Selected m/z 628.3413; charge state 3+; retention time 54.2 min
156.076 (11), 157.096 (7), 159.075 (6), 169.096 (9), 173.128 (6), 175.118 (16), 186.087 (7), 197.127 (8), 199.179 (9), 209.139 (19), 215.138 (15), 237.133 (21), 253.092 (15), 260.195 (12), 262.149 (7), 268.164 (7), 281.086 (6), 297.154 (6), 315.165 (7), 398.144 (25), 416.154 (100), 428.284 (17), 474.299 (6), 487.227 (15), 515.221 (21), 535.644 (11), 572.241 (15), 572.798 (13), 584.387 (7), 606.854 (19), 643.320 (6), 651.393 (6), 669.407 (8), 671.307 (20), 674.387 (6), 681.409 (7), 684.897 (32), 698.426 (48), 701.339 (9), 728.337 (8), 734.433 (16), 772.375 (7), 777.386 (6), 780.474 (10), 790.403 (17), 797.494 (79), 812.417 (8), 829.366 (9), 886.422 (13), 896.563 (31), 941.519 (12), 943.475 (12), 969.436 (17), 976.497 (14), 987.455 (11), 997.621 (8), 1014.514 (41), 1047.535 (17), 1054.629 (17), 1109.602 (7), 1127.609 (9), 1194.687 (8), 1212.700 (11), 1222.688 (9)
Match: YDHVGVGTGTVVNRPAIK
P(correct): 99%
Modified residues: none
Molecular formula: C83H135N25O25
Mass error: -2.1 ppm
Backbone bonds with an ion: 14 of 17
Observed mass: 1882.002 Da
Residues the ladder does not order: Y1-D2, P15-A16, I17-K18
What each peak is: 416.154 (b3), 797.494 (y7), 698.426 (y6), 684.897 (y14++), 896.563 (y8), 398.144 (b3-H2O), 515.221 (b4), 237.133 (internal HV), 671.307 (b6), 606.854 (y12++), 209.139 (internal HV-CO), 428.284 (y4), 1054.629 (y10), 969.436 (b10-H2O), 734.433 (y15++), 487.227 (a4), 253.092 (internal DH), 572.241 (b5), 260.195 (y2), 987.455 (b10), 1212.700 (y12), 535.644 (y16+++), 780.474 (y7-NH3), 169.096 (internal PA), 997.621 (y9), 728.337 (b7), 812.417 (b16++), 1194.687 (y12-H2O), 315.165 (internal GVGT), 681.409 (y6-NH3), 157.096 (internal VG), 584.387 (y5), 159.075 (internal GT), 643.320 (a6)

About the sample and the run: The proteins underwent trypsin digestion. Spectra from Q Exactive.